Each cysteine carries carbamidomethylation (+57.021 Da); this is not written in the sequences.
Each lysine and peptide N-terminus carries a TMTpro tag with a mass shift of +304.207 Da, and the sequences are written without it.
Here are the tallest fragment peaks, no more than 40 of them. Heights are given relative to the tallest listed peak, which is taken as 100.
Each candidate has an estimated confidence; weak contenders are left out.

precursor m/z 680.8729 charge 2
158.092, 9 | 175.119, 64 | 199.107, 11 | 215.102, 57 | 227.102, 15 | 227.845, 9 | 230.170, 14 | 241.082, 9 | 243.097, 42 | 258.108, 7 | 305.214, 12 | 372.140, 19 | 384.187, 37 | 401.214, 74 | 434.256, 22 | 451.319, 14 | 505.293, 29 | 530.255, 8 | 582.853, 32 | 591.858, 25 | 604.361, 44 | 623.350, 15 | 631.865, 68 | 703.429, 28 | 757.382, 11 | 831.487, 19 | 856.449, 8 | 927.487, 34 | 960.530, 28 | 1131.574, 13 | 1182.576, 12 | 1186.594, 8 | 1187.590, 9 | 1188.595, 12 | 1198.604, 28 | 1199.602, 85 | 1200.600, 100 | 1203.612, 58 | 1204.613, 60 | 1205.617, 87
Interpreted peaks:
158.092  y1-NH3
175.119  y1
305.214  whole tag
384.187  y3-NH3
401.214  y3
434.256  b1
505.293  b2
530.255  y4
604.361  b3
703.429  b4
757.382  y6
831.487  b5
856.449  y7
927.487  y8
960.530  b6
Proposed peptide: EAVVQEPER [0.99]
PTMs: only the fixed ones
Precursor error: -0.5 ppm
Matched intensity: 35%
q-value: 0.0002
Protein match: Probable ATP-dependent RNA helicase DDX27 (DDX27, Q96GQ7)
Taxon: Homo sapiens
Neutral mass: 1359.731 Da

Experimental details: The biological source of the sample is Homo sapiens. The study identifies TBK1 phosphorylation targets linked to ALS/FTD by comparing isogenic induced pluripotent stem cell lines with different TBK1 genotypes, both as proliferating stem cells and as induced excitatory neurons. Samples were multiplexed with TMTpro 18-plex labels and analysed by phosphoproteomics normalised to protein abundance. Sample details: method: TMTpro 18-plex, Orbitrap HCD MS2. The enzyme used for digestion was trypsin. Tandem mass spectra were obtained by HCD.